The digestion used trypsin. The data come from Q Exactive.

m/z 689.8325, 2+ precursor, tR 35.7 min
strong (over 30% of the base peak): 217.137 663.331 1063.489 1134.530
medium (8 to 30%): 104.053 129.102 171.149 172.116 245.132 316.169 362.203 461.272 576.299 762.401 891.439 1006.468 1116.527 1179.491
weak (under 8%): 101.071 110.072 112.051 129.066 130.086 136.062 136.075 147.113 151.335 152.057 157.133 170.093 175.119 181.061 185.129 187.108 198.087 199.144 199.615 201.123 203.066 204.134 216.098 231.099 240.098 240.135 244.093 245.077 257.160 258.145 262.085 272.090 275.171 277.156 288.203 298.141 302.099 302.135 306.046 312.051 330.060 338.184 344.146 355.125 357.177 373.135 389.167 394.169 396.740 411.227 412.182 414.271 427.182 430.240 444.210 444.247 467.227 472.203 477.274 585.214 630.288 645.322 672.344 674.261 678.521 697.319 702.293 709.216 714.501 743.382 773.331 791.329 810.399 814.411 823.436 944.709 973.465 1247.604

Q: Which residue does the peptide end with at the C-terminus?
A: Lysine [K].

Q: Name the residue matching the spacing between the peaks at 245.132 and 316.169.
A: The distance between the peaks is 71.037, which fits the residue mass of alanine (A), 71.037.

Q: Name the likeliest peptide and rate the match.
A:
#1 MLAGDEVSDVSQK (confidence 0.99)

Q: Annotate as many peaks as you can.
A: immonium Q = 101.071, immonium M = 104.053, int. AG = 129.066, y1-18 = 129.102, y1-17 = 130.086, y1 = 147.113, int. LA-28 = 157.133, int. LA = 185.129, int. VS = 187.108, int. SQ-18 = 198.087, int. SD = 203.066, int. SQ = 216.098, a2 = 217.137, int. AGD = 244.093, int. DE = 245.077, b2 = 245.132, y2-18 = 257.160, y2-17 = 258.145, y2 = 275.171, int. GDE = 302.099, int. VSD = 302.135, b3 = 316.169, int. DEV = 344.146, int. LAGD = 357.177, y3 = 362.203, int. AGDE = 373.135, int. SDVS = 389.167, y4-17 = 444.247, y4 = 461.272, y5 = 576.299, y6-18 = 645.322, y6 = 663.331, y7 = 762.401, y8 = 891.439, y9 = 1006.468, y10 = 1063.489, y11-18 = 1116.527, y11 = 1134.530, y12 = 1247.604

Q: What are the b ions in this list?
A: b2 and b3.

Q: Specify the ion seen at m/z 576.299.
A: For m/z 576.299, the assignment is y5: the last 5 residues (DVSQK), charge 1+.

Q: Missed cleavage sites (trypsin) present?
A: Zero missed sites.